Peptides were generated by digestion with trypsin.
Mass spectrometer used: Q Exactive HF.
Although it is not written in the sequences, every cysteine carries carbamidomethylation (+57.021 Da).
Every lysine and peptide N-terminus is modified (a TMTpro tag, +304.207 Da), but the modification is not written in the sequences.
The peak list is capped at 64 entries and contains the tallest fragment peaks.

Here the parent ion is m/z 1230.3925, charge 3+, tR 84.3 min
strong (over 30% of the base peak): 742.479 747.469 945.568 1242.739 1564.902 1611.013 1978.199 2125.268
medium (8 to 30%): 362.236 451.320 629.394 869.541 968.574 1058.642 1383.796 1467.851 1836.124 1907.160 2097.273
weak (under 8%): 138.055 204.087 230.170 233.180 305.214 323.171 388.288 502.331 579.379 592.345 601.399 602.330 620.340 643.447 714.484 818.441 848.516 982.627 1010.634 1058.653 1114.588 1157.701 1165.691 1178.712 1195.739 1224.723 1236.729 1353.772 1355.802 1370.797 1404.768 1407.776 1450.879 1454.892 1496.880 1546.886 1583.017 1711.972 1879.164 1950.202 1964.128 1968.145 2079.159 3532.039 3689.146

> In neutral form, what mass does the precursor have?
With 1.00728 as the proton mass, (m/z − 1.00728) × 3 = 3688.156 Da.

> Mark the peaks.
451.320 (y1 +K); 579.379 (y2 +Q); 747.469 (y4 +PA); 848.516 (y5 +T); 945.568 (y6 +P); 1058.653 (y7 +L); 1242.739 (y9 +PS); 1370.797 (y10 +Q); 1467.851 (y11 +P); 1564.902 (y12 +P); 1711.972 (y13 +F); 2079.159 (y17); 362.236 (b1 +G); 629.394 (b4 +PAV); 742.479 (b5 +L); 968.574 (b7 +PE); 1178.712 (b9 +PL); 1611.013 (b10 +K); 1836.124 (b12 +PQ); 1907.160 (b13 +A); 1978.199 (b14 +A); 2125.268 (b15 +F); 1353.772 (y10-17); 1546.886 (y12-18); 502.331 (a3); 601.399 (a4); 714.484 (a5); 1583.017 (a10); 1879.164 (a13); 1950.202 (a14); 2097.273 (a15); 1224.723 (precursor-17^3); 3689.146 (precursor); 323.171 (internal PPQ); 620.340 (internal PPQPSL); 643.447 (internal PLK); 869.541 (internal PEPLK); 305.214 (tag ion)

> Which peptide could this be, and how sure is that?
1) GPAVLPEPLKPQAAFPPQPSLPTPAQK - 99%

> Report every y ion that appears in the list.
y1, y2, y4, y5, y6, y7, y9, y10, y11, y12, y13 and y17.

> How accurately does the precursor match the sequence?
The calculated m/z comes out at 1230.3919, for an error of +0.5 ppm.

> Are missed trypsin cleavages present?
Missed cleavages: none.